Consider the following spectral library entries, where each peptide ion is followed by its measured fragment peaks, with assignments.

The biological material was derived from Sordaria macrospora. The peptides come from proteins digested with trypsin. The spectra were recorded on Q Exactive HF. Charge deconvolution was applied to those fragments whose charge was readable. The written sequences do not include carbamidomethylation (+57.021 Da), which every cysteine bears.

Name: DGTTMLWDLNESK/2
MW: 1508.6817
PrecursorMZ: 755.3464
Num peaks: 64
120.081 13
129.103 15 y1-H2O
130.087 8 y1-NH3
133.061 9
136.076 31
147.113 14 y1
157.098 11
157.134 8
159.092 10 imm W
173.056 15 b2
175.121 6
185.093 17
190.083 6
199.181 10
205.101 11 internal-TM-CO
210.087 6
217.138 7
227.176 7
228.098 14
233.096 14 internal-TM
234.145 25 y2
235.146 6
242.114 6
244.093 8 internal-NE
256.093 26 b3-H2O
274.103 15 b3
279.134 15
302.114 6 internal-WD
312.117 17
316.133 6
339.130 39
343.163 7 internal-DLN
345.177 18 y3-H2O
357.140 42 b4-H2O
363.188 11 y3
375.153 8 b4
377.145 7
394.172 8
395.156 13
412.182 10
415.199 13 internal-LWD
425.205 6
430.193 10
460.201 11 y4-NH3
470.170 17
477.232 32 y4
488.181 21 b5-H2O
583.253 8
590.316 41 y5
601.265 9 b6-H2O
645.322 10
658.285 6
663.327 8
705.344 54 y6
874.399 9 y7-NH3
891.423 100 y7
961.506 8
1004.507 75 y8
1091.524 7
1135.552 26 y9
1174.562 6
1192.565 8
1236.594 17 y10
1450.791 75
Confidence: high

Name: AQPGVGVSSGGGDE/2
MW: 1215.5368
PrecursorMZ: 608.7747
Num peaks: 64
84.045 18 imm E-H2O
84.082 15
86.097 53
89.072 29
102.056 22 imm E
117.103 29
129.103 30
130.050 24 y1-H2O
147.113 16
148.061 100 y1
155.082 42
166.051 13
172.108 21 a2
175.120 25
183.077 52 b2-NH3
200.104 88 b2
211.108 28
226.156 32
228.135 56
230.078 20 internal-GGD
244.093 18
245.077 19 y2-H2O
254.150 85 internal-PGV
263.088 62 y2
287.099 56 internal-GGGD
291.167 15
303.178 18
311.172 57 internal-PGVG
315.130 16
320.110 21 y3
328.126 13
337.187 13
343.163 28
365.182 20
374.130 27
377.131 20 y4
382.248 37
410.242 65 internal-PGVGV
414.197 15
416.143 16 y5-H2O
422.204 20
434.153 52 y5
443.152 12
453.239 13
461.164 42
481.277 15
497.273 15 internal-PGVGVS
498.304 16
503.255 47
521.185 31 y6
521.273 14
572.196 13
590.207 21 y7-H2O
591.327 13 b7-H2O
618.286 18
660.344 12
689.322 68
764.306 12 y9
802.409 37
870.397 37
873.445 30
988.462 82
1017.451 30 y12
1102.617 33
Confidence: high

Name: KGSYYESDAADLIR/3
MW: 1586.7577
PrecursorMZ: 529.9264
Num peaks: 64
110.072 43
115.087 12
120.081 20
129.103 34
130.087 13
136.076 71 imm Y
141.066 8
143.082 11
147.113 22
159.077 10
171.113 14
175.119 54 y1
183.113 10
185.165 27
187.072 12
187.145 12
200.140 35
201.124 15
203.067 11
207.113 9
211.145 8
213.160 8
215.140 10
228.135 14
242.150 10
244.166 8
257.161 8
258.145 10
270.055 10
279.134 54
288.204 18 y2
293.116 9
313.187 12
327.076 25
345.087 37
401.288 57 y3
416.123 25
430.278 21
436.221 24 b4
513.269 14
516.315 77 y4
545.307 10
546.328 39
553.257 19
570.274 10
587.354 67 y5
599.285 31 b5
632.339 44
645.396 29
658.392 38 y6
669.343 9
728.322 22 b6
745.423 14
773.424 16 y7
780.381 13
802.444 89
847.453 20
860.446 19 y8
930.389 41 b8
1001.426 8 b9
1026.467 23
1059.610 100
1140.565 9
1634.760 18
Confidence: high

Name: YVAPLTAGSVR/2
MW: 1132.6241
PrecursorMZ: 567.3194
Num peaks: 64
84.045 8
84.082 9
86.097 43 imm L/I
101.072 9
102.056 5
110.072 5
115.087 5
120.081 13
129.103 14
130.087 6
136.076 62 imm Y
141.103 9 internal-AP-CO
144.081 9
145.098 29 internal-TA-CO
147.113 12
158.093 15 y1-NH3
169.098 7 internal-AP
171.113 12 internal-VA
173.093 10 internal-TA
175.119 63 y1
183.149 13 internal-PL-CO
197.129 4 internal-LT-H2O
199.181 5
201.124 4
203.120 5
206.093 4
211.144 9 internal-PL
212.103 12 internal-TAG-H2O
215.140 4 internal-LT
219.113 7
229.155 12
230.116 6 internal-TAG
235.145 60 a2
260.198 7
263.140 50 b2
270.184 7
321.156 32
334.178 7 b3
338.182 7
375.168 5
418.243 8 y4
422.204 6
436.259 6 y9(2+)
459.294 11
471.243 5
489.267 11
505.244 9
508.242 5
523.264 14
531.269 6
532.254 21
533.245 6
549.279 100
550.265 62
588.340 10
590.328 35 y6
703.413 15 y7
732.392 16
782.455 12 y8-H2O
800.465 80 y8
863.429 14
871.502 38 y9
961.469 13
1019.513 9
Confidence: high

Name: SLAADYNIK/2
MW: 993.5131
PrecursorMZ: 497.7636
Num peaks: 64
70.066 30
72.082 18
84.045 6
84.082 10 imm K-NH3
86.097 49 imm L/I
87.056 7 imm N
88.040 10 imm D
101.072 6
102.056 7
110.072 10
120.081 16
129.103 11 y1-H2O
130.087 4 y1-NH3
136.076 36 imm Y
147.113 11 y1
158.093 5
169.134 8
173.129 100 a2
175.120 21
185.129 4
185.165 7
186.125 5
197.129 5
199.072 4
199.181 4
200.140 16
201.124 32 b2
206.082 4
216.099 11
217.134 14
226.121 4
228.135 11
233.093 7
245.129 13
247.108 5
251.103 95
258.109 6 internal-AAD
272.163 5 b3
278.114 4
279.098 9
299.173 6
321.156 5
326.642 4
338.181 7
358.209 12
374.240 5 y3
392.172 4
393.139 4 internal-DYN
501.247 16
519.776 4
537.305 7 y4
552.204 17
583.320 10
612.280 5
612.815 7
629.309 9
651.273 19
652.323 4
661.342 5
716.339 53
723.367 9 y6
794.407 24 y7
798.341 17
895.392 34
Confidence: high